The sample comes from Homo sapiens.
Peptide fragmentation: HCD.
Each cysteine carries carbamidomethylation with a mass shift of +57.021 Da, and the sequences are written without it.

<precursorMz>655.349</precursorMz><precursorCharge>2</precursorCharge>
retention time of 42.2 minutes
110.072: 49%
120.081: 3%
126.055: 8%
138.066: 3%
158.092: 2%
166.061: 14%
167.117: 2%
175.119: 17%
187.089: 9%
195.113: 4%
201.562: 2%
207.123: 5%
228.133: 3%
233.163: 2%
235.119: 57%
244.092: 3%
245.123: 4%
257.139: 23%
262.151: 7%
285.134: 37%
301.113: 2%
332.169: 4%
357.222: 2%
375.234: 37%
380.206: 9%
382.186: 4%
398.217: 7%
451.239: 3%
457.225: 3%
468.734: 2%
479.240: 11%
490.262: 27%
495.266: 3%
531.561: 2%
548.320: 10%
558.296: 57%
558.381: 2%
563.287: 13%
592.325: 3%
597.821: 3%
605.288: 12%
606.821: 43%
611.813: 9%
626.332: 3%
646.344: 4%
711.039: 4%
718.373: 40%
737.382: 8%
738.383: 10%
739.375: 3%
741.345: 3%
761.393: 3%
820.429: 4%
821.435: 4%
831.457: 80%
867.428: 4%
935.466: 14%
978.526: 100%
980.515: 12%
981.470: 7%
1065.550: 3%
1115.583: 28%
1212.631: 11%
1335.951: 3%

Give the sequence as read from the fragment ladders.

Precursor (2+) at m/z 655.349: neutral mass 1308.683 Da.

y ions read from the C-terminal end; the starting point is water plus a proton (19.018):
y1 175.119: +156.101 = R
y2 262.151: +87.032 = S
y3 375.234: +113.083 = L/I
y4 490.262: +115.028 = D
y5 605.288: +115.026 = D
y6 718.373: +113.085 = L/I
y7 831.457: +113.084 = L/I
y8 978.526: +147.069 = F
y9 1115.583: +137.057 = H
y10 1212.631: +97.048 = P
The whole peptide (MH+) lies 97.06 above the last y ion, matching P

Here is the b series, read from the N-terminus and starting from a proton (1.007):
b2 195.113: +194.106 = perhaps P + P
b3 332.169: +137.056 = H
b4 479.240: +147.071 = F
b5 592.325: +113.085 = L/I
b7 820.429: +228.104 = a mass that would fit D + L/I, or E + V, or M + P, or N + N
b8 935.466: +115.037 = D
What is left from the last b ion to MH+ less water: 356.21 = residues left unassigned

The spectrum is assigned to PPHFILDDISR, calculated mass 1308.683 Da. The masses do not tell L from I, so that choice is not read from the ladders.

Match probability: 99%
Marked peaks: 110.072 Imm-H, 120.081 Imm-F, 158.092 y1-NH3, 167.117 a2, 175.119 y1, 195.113 b2, 207.123 PH-CO internal, 235.119 PH internal, 245.123 y2-NH3, 257.139 HF-CO internal, 262.151 y2, 285.134 HF internal, 332.169 b3, 357.222 y3-H2O, 375.234 y3, 382.186 PHF internal, 398.217 HFI internal, 479.240 b4, 490.262 y4, 558.296 y9++, 592.325 b5, 597.821 y10-H2O++, 605.288 y5, 606.821 y10++, 646.344 precursor-H2O++, 718.373 y6, 820.429 b7, 831.457 y7, 935.466 b8, 978.526 y8, 1115.583 y9, 1212.631 y10